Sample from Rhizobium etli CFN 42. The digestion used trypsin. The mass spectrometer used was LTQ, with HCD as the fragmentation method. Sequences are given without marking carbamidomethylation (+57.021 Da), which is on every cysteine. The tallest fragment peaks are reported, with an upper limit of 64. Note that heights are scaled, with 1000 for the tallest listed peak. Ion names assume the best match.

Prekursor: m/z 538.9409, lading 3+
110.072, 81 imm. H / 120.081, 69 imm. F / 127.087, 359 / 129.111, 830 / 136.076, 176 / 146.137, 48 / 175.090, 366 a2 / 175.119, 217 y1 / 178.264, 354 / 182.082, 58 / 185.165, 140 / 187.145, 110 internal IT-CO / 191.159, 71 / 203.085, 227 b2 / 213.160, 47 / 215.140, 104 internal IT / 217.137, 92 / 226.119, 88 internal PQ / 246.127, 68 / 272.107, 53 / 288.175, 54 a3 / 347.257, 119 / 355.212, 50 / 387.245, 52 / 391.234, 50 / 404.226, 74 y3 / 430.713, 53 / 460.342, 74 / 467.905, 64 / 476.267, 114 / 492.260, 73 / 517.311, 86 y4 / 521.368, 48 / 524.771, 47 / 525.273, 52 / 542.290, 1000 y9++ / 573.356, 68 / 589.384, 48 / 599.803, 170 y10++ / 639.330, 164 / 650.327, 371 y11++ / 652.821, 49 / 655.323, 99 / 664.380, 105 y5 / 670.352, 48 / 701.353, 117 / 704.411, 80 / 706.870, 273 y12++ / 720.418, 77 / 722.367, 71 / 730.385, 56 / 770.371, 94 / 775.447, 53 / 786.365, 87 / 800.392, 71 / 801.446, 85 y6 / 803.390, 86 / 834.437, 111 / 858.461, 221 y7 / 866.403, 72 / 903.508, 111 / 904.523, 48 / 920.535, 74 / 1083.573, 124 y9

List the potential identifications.
AMITDPQGHFITQR
P(correct): 99%
Runners-up: -

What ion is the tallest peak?
That peak, m/z 542.290, is y9++: the last 9 residues (PQGHFITQR), charge 2+.

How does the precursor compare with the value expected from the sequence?
The expected m/z is 538.9401, making the error +1.5 ppm.